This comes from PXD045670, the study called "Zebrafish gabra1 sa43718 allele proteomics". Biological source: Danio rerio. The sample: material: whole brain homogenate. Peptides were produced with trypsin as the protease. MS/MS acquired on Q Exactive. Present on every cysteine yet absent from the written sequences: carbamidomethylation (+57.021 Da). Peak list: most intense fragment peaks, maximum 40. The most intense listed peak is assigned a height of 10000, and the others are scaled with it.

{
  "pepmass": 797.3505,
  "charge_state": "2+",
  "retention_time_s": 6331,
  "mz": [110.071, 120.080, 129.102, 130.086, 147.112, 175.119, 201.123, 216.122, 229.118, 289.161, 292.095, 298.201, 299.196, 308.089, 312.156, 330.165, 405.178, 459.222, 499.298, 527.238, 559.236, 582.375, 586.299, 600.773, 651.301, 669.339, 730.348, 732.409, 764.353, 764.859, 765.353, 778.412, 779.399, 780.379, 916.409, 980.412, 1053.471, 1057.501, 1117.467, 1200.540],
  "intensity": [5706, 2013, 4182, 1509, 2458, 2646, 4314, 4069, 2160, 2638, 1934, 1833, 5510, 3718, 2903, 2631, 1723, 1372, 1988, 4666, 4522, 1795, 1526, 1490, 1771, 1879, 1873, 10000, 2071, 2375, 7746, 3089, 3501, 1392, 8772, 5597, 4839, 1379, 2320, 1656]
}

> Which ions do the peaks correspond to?
175.119: y1 +R; 289.161: y2 +N; 980.412: y8; 1117.467: y9 +H; 559.236: y9²⁺; 229.118: b2 +DL; 330.165: b3 +T; 730.348: y6-CH4SO; 916.409: y8-CH4SO; 1053.471: y9-CH4SO; 527.238: y9-CH4SO²⁺; 1200.540: y10-CH4SO; 312.156: b3-H2O; 459.222: b4-H2O; 201.123: a2; 765.353: parent-CH4SO²⁺; 110.071: imm. H; 120.080: imm. F

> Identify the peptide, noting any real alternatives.
DLTFHGEM[+15.9949]QTENR
Assignment confidence: near certain